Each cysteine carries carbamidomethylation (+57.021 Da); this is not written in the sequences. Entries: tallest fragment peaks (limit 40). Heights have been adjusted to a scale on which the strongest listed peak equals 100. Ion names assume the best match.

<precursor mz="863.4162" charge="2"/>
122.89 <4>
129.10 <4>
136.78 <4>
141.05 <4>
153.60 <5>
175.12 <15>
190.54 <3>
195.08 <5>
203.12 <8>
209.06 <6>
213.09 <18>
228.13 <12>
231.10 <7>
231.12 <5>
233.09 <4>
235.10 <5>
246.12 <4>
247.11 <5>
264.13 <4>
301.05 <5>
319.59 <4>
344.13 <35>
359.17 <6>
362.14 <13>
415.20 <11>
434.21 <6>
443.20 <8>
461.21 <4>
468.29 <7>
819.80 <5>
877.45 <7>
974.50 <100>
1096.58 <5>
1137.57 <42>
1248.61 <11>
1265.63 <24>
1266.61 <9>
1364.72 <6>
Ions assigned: 175.12 [y(1)], 203.12 [int MV-CO], 213.09 [b(2)-H2O], 228.13 [int VQ], 231.10 [b(2)], 231.12 [int MV], 233.09 [int TM], 344.13 [b(3)-H2O], 359.17 [int MVQ], 362.14 [b(3)], 443.20 [b(4)-H2O], 461.21 [b(4)], 877.45 [y(8)], 974.50 [y(9)], 1137.57 [y(10)], 1248.61 [y(11)-NH3], 1265.63 [y(11)]
Sequence: ETMVQYPSGQVMTVR (prob. 99%)
Precursor error: -2.7 ppm | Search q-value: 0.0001 | Source protein: Dienelactone hydrolase-like enzyme (NITMOv2_1414, A0A0K2GA41) | Residues: 7-21 | Taxon: Nitrospira moscoviensis | Measured neutral mass: 1724.818 Da

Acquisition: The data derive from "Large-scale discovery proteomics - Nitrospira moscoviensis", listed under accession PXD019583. The sample under study is from Nitrospira moscoviensis. Sample conditions: run type: fraction series; strain: M-1; genome: NZ_CP011801.1; material: cells; medium: NOB mineral salts medium with nitrite; setting: membrane bioreactor, steady state; extract: soluble protein fraction, high pH reversed-phase fractionated; fraction: high pH fraction 4. Proteolysis: trypsin. Data acquired on Q Exactive.